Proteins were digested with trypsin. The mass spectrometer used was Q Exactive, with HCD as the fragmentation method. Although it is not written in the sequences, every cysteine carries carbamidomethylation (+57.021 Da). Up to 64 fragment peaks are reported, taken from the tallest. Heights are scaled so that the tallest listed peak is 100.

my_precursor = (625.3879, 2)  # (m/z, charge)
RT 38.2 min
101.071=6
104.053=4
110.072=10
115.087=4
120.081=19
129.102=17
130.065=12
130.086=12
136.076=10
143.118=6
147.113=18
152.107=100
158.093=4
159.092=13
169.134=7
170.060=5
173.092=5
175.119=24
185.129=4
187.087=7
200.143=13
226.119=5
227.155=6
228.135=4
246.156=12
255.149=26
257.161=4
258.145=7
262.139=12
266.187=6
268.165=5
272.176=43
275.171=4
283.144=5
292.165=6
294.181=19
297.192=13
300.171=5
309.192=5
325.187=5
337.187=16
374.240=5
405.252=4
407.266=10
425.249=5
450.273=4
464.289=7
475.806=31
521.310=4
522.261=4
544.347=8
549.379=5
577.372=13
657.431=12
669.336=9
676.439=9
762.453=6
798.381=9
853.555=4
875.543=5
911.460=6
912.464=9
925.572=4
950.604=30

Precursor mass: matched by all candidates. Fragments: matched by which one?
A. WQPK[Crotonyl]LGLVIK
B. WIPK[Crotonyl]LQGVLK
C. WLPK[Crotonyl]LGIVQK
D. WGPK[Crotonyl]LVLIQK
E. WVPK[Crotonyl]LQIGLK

Option C: WLPK[Crotonyl]LGIVQK. A count of matched b and y ions gives 1 for A, 7 for B, 9 for C, 2 for D and 1 for E.

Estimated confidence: very high
Ion assignments: {"147.113": "y1", "275.171": "y2", "374.240": "y3", "544.347": "y5", "657.431": "y6", "853.555": "y7", "950.604": "y8", "475.806": "y8++", "300.171": "b2", "129.102": "y1-H2O", "130.086": "y1-NH3", "257.161": "y2-H2O", "258.145": "y2-NH3", "272.176": "a2", "407.266": "int LPK[Crotonyl]", "464.289": "int PK[Crotonyl]LG", "577.372": "int PK[Crotonyl]LGI", "676.439": "int PK[Crotonyl]LGIV", "101.071": "immonium Q", "159.092": "immonium W"}